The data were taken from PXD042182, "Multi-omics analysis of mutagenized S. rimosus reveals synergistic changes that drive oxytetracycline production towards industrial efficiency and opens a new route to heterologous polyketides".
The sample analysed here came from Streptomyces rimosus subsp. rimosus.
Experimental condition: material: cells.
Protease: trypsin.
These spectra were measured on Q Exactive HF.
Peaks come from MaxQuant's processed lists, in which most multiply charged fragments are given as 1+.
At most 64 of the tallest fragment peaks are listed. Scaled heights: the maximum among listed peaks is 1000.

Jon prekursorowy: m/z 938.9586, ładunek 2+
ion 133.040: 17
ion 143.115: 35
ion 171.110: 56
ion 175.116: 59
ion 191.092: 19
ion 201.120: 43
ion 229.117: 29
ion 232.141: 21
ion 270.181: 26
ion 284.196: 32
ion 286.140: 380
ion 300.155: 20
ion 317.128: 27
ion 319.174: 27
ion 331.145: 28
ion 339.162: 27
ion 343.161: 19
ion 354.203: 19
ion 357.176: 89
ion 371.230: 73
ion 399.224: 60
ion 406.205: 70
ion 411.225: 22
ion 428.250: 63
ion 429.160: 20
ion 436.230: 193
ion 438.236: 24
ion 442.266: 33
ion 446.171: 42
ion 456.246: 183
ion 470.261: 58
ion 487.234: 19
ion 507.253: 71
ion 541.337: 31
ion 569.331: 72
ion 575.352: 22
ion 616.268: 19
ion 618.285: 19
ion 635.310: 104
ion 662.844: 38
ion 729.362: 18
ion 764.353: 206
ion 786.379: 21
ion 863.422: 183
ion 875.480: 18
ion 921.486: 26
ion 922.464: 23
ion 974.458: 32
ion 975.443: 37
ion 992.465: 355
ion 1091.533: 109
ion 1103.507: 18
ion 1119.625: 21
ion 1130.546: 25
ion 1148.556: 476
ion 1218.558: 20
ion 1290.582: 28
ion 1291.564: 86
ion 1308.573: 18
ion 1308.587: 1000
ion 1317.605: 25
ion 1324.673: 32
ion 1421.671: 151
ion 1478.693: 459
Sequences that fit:
#1 VADLGIC(cam)GVEVEQTSSGR | 0.90
Formula: C76H129N23O30S
Calculated monoisotopic mass: 1875.8996 Da
Error: +1.6 ppm
Matched intensity: 83%
Order taken from the database: V1-D3, G17-R18
Labelled peaks:
ion 133.040: 17 (none)
ion 143.115: 35 (none)
ion 171.110: 56 (none)
ion 175.116: 59 (none)
ion 191.092: 19 (none)
ion 201.120: 43 (none)
ion 229.117: 29 (int. DL)
ion 232.141: 21 (y2)
ion 270.181: 26 (none)
ion 284.196: 32 (int. LGI)
ion 286.140: 380 (b3)
ion 300.155: 20 (int. ADL)
ion 317.128: 27 (int. C(cam)GV)
ion 319.174: 27 (y3)
ion 331.145: 28 (int. GIC(cam))
ion 339.162: 27 (none)
ion 343.161: 19 (none)
ion 354.203: 19 (none)
ion 357.176: 89 (int. VEQ)
ion 371.230: 73 (a4)
ion 399.224: 60 (b4)
ion 406.205: 70 (y4)
ion 411.225: 22 (none)
ion 428.250: 63 (a5)
ion 429.160: 20 (none)
ion 436.230: 193 (none)
ion 438.236: 24 (b5-H2O)
ion 442.266: 33 (none)
ion 446.171: 42 (int. C(cam)GVE)
ion 456.246: 183 (b5)
ion 470.261: 58 (none)
ion 487.234: 19 (none)
ion 507.253: 71 (y5)
ion 541.337: 31 (a6)
ion 569.331: 72 (b6)
ion 575.352: 22 (none)
ion 616.268: 19 (none)
ion 618.285: 19 (y6-NH3)
ion 635.310: 104 (y6)
ion 662.844: 38 (none)
ion 729.362: 18 (b7)
ion 764.353: 206 (y7)
ion 786.379: 21 (b8)
ion 863.422: 183 (y8)
ion 875.480: 18 (none)
ion 921.486: 26 (none)
ion 922.464: 23 (none)
ion 974.458: 32 (y9-H2O)
ion 975.443: 37 (y9-NH3)
ion 992.465: 355 (y9)
ion 1091.533: 109 (y10)
ion 1103.507: 18 (none)
ion 1119.625: 21 (none)
ion 1130.546: 25 (y11-H2O)
ion 1148.556: 476 (y11)
ion 1218.558: 20 (none)
ion 1290.582: 28 (y12-H2O)
ion 1291.564: 86 (y12-NH3)
ion 1308.573: 18 (none)
ion 1308.587: 1000 (y12)
ion 1317.605: 25 (none)
ion 1324.673: 32 (none)
ion 1421.671: 151 (y13)
ion 1478.693: 459 (y14)